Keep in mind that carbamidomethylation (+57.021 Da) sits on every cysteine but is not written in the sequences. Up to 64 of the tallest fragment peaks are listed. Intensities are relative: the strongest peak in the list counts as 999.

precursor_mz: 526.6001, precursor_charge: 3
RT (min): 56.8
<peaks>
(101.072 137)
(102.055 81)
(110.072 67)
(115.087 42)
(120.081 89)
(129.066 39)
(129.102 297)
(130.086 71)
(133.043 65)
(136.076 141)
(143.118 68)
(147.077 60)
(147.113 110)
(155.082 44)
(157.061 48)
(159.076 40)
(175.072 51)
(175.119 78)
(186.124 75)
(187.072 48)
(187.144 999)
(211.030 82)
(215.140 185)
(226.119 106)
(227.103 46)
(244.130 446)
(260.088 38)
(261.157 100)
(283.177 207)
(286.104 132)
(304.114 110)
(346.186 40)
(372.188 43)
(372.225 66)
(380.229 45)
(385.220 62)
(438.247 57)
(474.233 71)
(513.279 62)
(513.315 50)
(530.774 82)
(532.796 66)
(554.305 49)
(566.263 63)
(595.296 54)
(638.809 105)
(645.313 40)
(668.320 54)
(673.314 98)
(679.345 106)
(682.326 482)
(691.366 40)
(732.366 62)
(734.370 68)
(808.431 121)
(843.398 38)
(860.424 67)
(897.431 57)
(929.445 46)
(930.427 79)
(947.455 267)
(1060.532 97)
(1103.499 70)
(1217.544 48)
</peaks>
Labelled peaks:
imm. Q: 101.072
imm. E: 102.055
y1-H2O+: 129.102
y1-NH3+: 130.086
int. SS-CO: 147.077
y1+: 147.113
int. SS-H2O: 157.061
int. SS: 175.072
a2+: 187.144
b2+: 215.140
y2-NH3+: 244.130
y2+: 261.157
int. SSE-H2O: 286.104
int. SSE: 304.114
y3-H2O+: 372.188
y8++: 474.233
y9++: 530.774
y10++: 595.296
y11++: 638.809
y12++: 682.326
y6+: 732.366
y7-NH3+: 843.398
y7+: 860.424
y8-H2O+: 929.445
y8-NH3+: 930.427
y8+: 947.455
y9+: 1060.532
Suggested sequence: TLSSELSQARDENK - very strong
Chemical formula: C63H108N20O27
Precursor error: +5.8 ppm
Matched intensity: 63%
Cleavages seen: 9 of 13
From protein: Ezrin (EZR, P15311)
Position in protein: 533-546

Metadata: Sampled organism(s): Homo sapiens. Sample conditions: material: stimulated saliva; extract: LysC and trypsin digest; method: nano-LC C18 reversed phase, Q Exactive HF, top12 DDA HCD. MS/MS fragmentation: HCD.